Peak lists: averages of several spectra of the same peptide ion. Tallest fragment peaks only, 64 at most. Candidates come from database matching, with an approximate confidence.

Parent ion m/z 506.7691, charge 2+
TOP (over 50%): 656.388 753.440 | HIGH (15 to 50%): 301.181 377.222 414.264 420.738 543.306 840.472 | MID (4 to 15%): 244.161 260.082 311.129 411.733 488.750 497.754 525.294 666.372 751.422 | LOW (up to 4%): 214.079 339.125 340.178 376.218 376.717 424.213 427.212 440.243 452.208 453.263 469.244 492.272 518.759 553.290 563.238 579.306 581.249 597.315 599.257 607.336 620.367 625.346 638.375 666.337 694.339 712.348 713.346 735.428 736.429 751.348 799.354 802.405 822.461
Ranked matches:
1) GDSPLELGPK (confidence 0.99)
Molecular formula: C44H73N11O16
Matched peaks:
- 753.440: y7
- 656.388: y6
- 377.222: y7++
- 543.306: y5
- 840.472: y8
- 414.264: y4
- 301.181: y3
- 420.738: y8++
- 411.733: y8-H2O++
- 497.754: precursor-H2O++
- 525.294: y5-H2O
- 244.161: y2
- 260.082: b3
- 340.178: int PLE
- 339.125: b4-H2O
- 469.244: y9-H2O++
- 735.428: y7-H2O
- 694.339: b7-H2O
- 607.336: int PLELGP
- 452.208: b5-H2O
- 581.249: b6-H2O
- 638.375: y6-H2O
- 453.263: int PLEL
- 427.212: int SPLE
- 822.461: y8-H2O
- 751.348: b8-H2O
- 712.348: b7
- 599.257: b6

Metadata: Species sampled: Zea mays. Peptide fragmentation: CID.